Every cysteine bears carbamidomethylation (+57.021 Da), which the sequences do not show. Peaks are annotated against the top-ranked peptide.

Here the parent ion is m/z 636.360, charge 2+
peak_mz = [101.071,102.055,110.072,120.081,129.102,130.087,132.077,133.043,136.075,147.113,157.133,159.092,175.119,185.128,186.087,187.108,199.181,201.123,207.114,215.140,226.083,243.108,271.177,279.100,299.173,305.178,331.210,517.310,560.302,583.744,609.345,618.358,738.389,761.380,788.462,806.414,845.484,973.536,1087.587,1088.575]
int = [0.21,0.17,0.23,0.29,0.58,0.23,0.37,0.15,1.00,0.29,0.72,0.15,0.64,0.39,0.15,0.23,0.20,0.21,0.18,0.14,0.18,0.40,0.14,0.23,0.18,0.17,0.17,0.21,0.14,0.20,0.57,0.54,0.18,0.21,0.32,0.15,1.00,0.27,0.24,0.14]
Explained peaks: 175.12 = y(1), 331.21 = y(3), 517.31 = y(5), 618.36 = y(6), 788.46 = y(8), 845.48 = y(9), 973.54 = y(10), 1087.59 = y(11), 185.13 = b(2), 299.17 = b(3), 157.13 = a(2), 271.18 = a(3), 186.09 = internal-QG, 187.11 = internal-SV, 215.14 = internal-LT, 243.11 = internal-NQ, 101.07 = imm Q
Top hit: AINQGGLTSVGVR
Confidence in the match: 99%
Modifications: none
Monoisotopic mass: 1270.6993 Da
Explained intensity: 49%
Bond coverage: 8 of 12
Observed mass: 1270.705 Da
Stretches of unproven order: A1-I2, G6-L7, S9-V10, G11-V12

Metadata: Peptides were produced with trypsin as the protease. Instrument: Q Exactive HF-X; fragmentation: HCD.